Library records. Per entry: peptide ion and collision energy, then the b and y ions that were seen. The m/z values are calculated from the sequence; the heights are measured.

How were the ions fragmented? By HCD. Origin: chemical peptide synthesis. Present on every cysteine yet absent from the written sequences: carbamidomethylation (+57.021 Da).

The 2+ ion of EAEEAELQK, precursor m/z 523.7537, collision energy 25
mz[147.113]=34.0 [y1]
mz[201.087]=29.3 [b2]
mz[259.153]=0.9 [y4^2]
mz[275.171]=25.4 [y2]
mz[294.671]=1.4 [y5^2]
mz[330.130]=17.5 [b3]
mz[359.193]=2.1 [y6^2]
mz[388.255]=43.8 [y3]
mz[423.714]=9.9 [y7^2]
mz[459.172]=4.4 [b4]
mz[459.232]=4.9 [y8^2]
mz[517.298]=63.0 [y4]
mz[530.209]=2.5 [b5]
mz[588.335]=100.0 [y5]
mz[659.252]=1.8 [b6]
mz[717.378]=70.2 [y6]
mz[772.336]=1.5 [b7]
mz[846.420]=50.0 [y7]
mz[900.395]=1.1 [b8]
mz[917.457]=5.8 [y8]

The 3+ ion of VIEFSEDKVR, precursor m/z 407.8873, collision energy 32
mz[175.119]=25.5 [y1]
mz[201.645]=1.4 [y3^2]
mz[213.160]=13.9 [b2]
mz[259.158]=4.9 [y4^2]
mz[274.187]=16.4 [y2]
mz[323.680]=2.1 [y5^2]
mz[342.202]=1.1 [b3]
mz[367.196]=32.3 [y6^2]
mz[402.282]=40.6 [y3]
mz[440.730]=28.5 [y7^2]
mz[505.251]=11.4 [y8^2]
mz[517.309]=42.3 [y4]
mz[561.793]=4.9 [y9^2]
mz[646.352]=32.2 [y5]
mz[733.384]=100.0 [y6]
mz[880.452]=40.6 [y7]
mz[1009.495]=12.1 [y8]

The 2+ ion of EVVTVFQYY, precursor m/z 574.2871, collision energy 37
mz[182.081]=100.0 [y1]
mz[229.118]=47.4 [b2]
mz[328.187]=16.6 [b3]
mz[345.145]=33.9 [y2]
mz[429.234]=16.8 [b4]
mz[528.303]=7.6 [b5]

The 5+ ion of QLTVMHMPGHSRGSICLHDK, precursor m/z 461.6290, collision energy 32
mz[147.113]=38.4 [y1]
mz[200.103]=3.0 [y3^2]
mz[242.150]=3.5 [b2]
mz[262.140]=32.5 [y2]
mz[336.660]=3.1 [y5^2]
mz[399.199]=35.8 [y3]
mz[437.219]=15.9 [y11^3]
mz[456.226]=5.7 [y12^3]
mz[488.577]=56.7 [y13^3]
mz[512.283]=14.0 [y4]
mz[532.257]=10.1 [y14^3]
mz[577.944]=23.9 [y15^3]
mz[586.796]=19.3 [y10^2]
mz[621.624]=11.0 [y16^3]
mz[655.325]=21.3 [y11^2]
mz[672.313]=14.1 [y5]
mz[683.836]=41.4 [y12^2]
mz[688.329]=3.8 [y18^3]
mz[710.365]=4.0 [b6]
mz[732.362]=100.0 [y13^2]
mz[760.366]=3.9 [b14^2]
mz[797.883]=32.2 [y14^2]

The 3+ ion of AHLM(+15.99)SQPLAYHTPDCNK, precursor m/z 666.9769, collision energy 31
mz[147.113]=7.1 [y1]
mz[209.103]=100.0 [b2]
mz[261.156]=9.2 [y2]
mz[322.187]=30.1 [b3]
mz[342.660]=15.6 [b6^2]
mz[391.187]=11.0 [b7^2]
mz[421.186]=23.4 [y3]
mz[436.190]=16.3 [y7^2]
mz[447.729]=5.5 [b8^2]
mz[469.223]=7.3 [b4]
mz[483.247]=4.9 [b9^2]
mz[556.255]=7.6 [b5]
mz[633.266]=54.6 [y5]
mz[658.309]=19.8 [y11^2]
mz[683.832]=6.6 [b12^2]
mz[684.313]=48.7 [b6]
mz[734.314]=29.4 [y6]
mz[765.854]=9.6 [y13^2]
mz[871.373]=17.6 [y7]
mz[894.450]=7.1 [b8]
mz[895.914]=17.0 [y15^2]
mz[965.487]=10.4 [b9]
mz[1034.436]=16.5 [y8]
mz[1105.473]=15.5 [y9]
mz[1128.551]=10.4 [b10]
mz[1315.610]=22.8 [y11]

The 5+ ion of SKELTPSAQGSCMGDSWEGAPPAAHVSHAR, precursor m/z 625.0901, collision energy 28
mz[173.092]=1.3 [b3^2]
mz[175.119]=3.3 [y1]
mz[216.134]=2.7 [b2]
mz[246.156]=0.8 [y2]
mz[345.177]=1.9 [b3]
mz[348.190]=9.2 [y10^3]
mz[353.691]=1.6 [y6^2]
mz[372.200]=1.0 [b7^2]
mz[407.719]=0.9 [b8^2]
mz[424.728]=2.4 [y8^2]
mz[458.261]=3.9 [b4]
mz[470.247]=6.3 [y4]
mz[471.748]=0.8 [b9^2]
mz[473.254]=18.6 [y9^2]
mz[521.781]=100.0 [y10^2]
mz[557.299]=4.1 [y11^2]
mz[559.309]=12.0 [b5]
mz[569.315]=4.9 [y5]
mz[582.276]=0.9 [y17^3]
mz[585.810]=25.5 [y12^2]
mz[650.331]=14.0 [y13^2]
mz[706.374]=5.2 [y6]
mz[743.371]=4.2 [y14^2]
mz[743.393]=4.2 [b7]
mz[775.335]=0.8 [b15^2]
mz[777.411]=3.8 [y7]
mz[786.887]=1.2 [y15^2]
mz[814.430]=3.5 [b8]
mz[818.851]=2.2 [b16^2]
mz[844.400]=1.3 [y16^2]
mz[848.449]=4.0 [y8]
mz[872.911]=3.0 [y17^2]
mz[938.431]=1.7 [y18^2]
mz[942.489]=2.4 [b9]
mz[945.501]=9.6 [y9]
mz[1042.554]=5.9 [y10]

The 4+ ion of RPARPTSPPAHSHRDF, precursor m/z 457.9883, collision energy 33
mz[166.086]=9.8 [y1]
mz[241.153]=7.9 [b4^2]
mz[254.161]=1.1 [b2]
mz[281.113]=0.8 [y2]
mz[287.640]=3.1 [y4^2]
mz[288.500]=1.2 [b8^3]
mz[325.198]=2.3 [b3]
mz[331.156]=12.1 [y5^2]
mz[340.204]=0.9 [b6^2]
mz[383.720]=37.6 [b7^2]
mz[390.216]=6.5 [b11^3]
mz[399.686]=12.9 [y6^2]
mz[419.227]=4.2 [b12^3]
mz[432.246]=1.0 [b8^2]
mz[437.214]=5.3 [y3]
mz[450.218]=2.1 [y12^3]
mz[480.772]=9.2 [b9^2]
mz[516.291]=100.0 [b10^2]
mz[532.257]=8.4 [y9^2]
mz[558.282]=5.3 [y15^3]
mz[574.273]=20.4 [y4]
mz[575.773]=3.2 [y10^2]
mz[584.820]=8.2 [b11^2]
mz[628.336]=1.2 [b12^2]
mz[661.305]=46.8 [y5]
mz[674.823]=1.3 [y12^2]
mz[798.364]=6.2 [y6]
mz[836.919]=2.4 [y15^2]
mz[869.401]=3.1 [y7]
mz[966.454]=2.9 [y8]

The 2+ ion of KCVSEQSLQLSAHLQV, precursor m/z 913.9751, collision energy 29
mz[118.086]=5.3 [y1]
mz[246.145]=13.5 [y2]
mz[289.133]=23.2 [b2]
mz[359.229]=6.7 [y3]
mz[388.201]=22.3 [b3]
mz[475.233]=12.5 [b4]
mz[496.288]=39.9 [y4]
mz[530.758]=10.1 [b9^2]
mz[567.325]=15.6 [y5]
mz[604.276]=17.1 [b5]
mz[654.357]=28.7 [y6]
mz[732.334]=12.6 [b6]
mz[734.864]=100.0 [b13^2]
mz[767.441]=26.6 [y7]
mz[791.406]=64.4 [b14^2]
mz[855.436]=89.5 [b15^2]
mz[895.500]=23.3 [y8]
mz[932.451]=19.8 [b8]
mz[1008.584]=9.1 [y9]
mz[1060.509]=17.1 [b9]
mz[1095.616]=25.2 [y10]
mz[1173.593]=20.5 [b10]
mz[1223.674]=13.0 [y11]
mz[1260.625]=11.9 [b11]
mz[1331.662]=23.9 [b12]
mz[1439.749]=12.4 [y13]

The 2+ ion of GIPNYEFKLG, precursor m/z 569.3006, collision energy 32
mz[171.113]=9.7 [b2]
mz[189.123]=28.4 [y2]
mz[317.218]=18.4 [y3]
mz[464.287]=26.4 [y4]
mz[475.243]=4.3 [b8^2]
mz[484.248]=100.0 [y8^2]
mz[545.272]=0.8 [b5]
mz[593.329]=14.1 [y5]
mz[756.393]=32.5 [y6]
mz[870.436]=34.7 [y7]
mz[949.478]=0.8 [b8]
mz[967.488]=25.7 [y8]

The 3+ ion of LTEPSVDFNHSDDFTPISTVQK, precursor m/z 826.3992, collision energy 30
mz[147.113]=15.3 [y1]
mz[215.139]=100.0 [b2]
mz[275.171]=17.0 [y2]
mz[344.182]=15.1 [b3]
mz[374.240]=7.4 [y3]
mz[386.732]=13.6 [y7^2]
mz[475.287]=8.8 [y4]
mz[562.320]=23.1 [y5]
mz[772.456]=49.4 [y7]
mz[868.418]=6.3 [y15^2]
mz[873.504]=9.4 [y8]
mz[925.931]=14.0 [y16^2]
mz[975.466]=7.8 [y17^2]
mz[1018.982]=12.5 [y18^2]
mz[1020.572]=6.4 [y9]
mz[1067.508]=79.1 [y19^2]
mz[1132.029]=21.1 [y20^2]
mz[1250.626]=5.2 [y11]
mz[1337.658]=9.4 [y12]

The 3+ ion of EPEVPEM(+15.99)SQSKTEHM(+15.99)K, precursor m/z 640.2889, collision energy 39
mz[147.113]=7.5 [y1]
mz[227.103]=100.0 [b2]
mz[294.148]=45.4 [y2]
mz[356.145]=3.7 [b3]
mz[431.207]=23.6 [y3]
mz[546.261]=6.8 [y9^2]
mz[560.250]=6.1 [y4]
mz[619.779]=10.0 [y10^2]
mz[661.297]=20.2 [y5]
mz[684.300]=6.8 [y11^2]
mz[732.827]=30.3 [y12^2]
mz[782.361]=4.8 [y13^2]
mz[789.392]=6.7 [y6]
mz[876.424]=14.6 [y7]
mz[1004.483]=3.2 [y8]
mz[1091.515]=12.2 [y9]
mz[1238.550]=3.0 [y10]

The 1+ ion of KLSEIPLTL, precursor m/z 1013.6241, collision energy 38
mz[233.150]=78.3 [y2]
mz[242.186]=85.2 [b2]
mz[329.218]=35.9 [b3]
mz[443.286]=62.2 [y4]
mz[458.261]=100.0 [b4]
mz[571.345]=81.8 [b5]
mz[668.398]=26.7 [b6]

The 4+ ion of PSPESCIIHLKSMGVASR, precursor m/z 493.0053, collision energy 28
mz[175.119]=4.6 [y1]
mz[185.092]=29.5 [b2]
mz[262.151]=1.4 [y2]
mz[333.188]=15.8 [y3]
mz[362.534]=1.9 [y10^3]
mz[432.257]=5.6 [y4]
mz[474.768]=4.1 [y9^2]
mz[489.278]=16.9 [y5]
mz[520.278]=1.7 [y14^3]
mz[543.298]=18.4 [y10^2]
mz[563.292]=2.0 [y15^3]
mz[595.643]=100.0 [y16^3]
mz[599.840]=14.3 [y11^2]
mz[620.318]=5.1 [y6]
mz[624.654]=19.5 [y17^3]
mz[656.382]=1.7 [y12^2]
mz[658.250]=1.6 [b6]
mz[707.350]=16.6 [y7]
mz[736.397]=7.6 [y13^2]
mz[771.334]=1.7 [b7]
mz[779.913]=39.8 [y14^2]
mz[835.445]=12.3 [y8]
mz[844.435]=21.3 [y15^2]
mz[948.530]=4.8 [y9]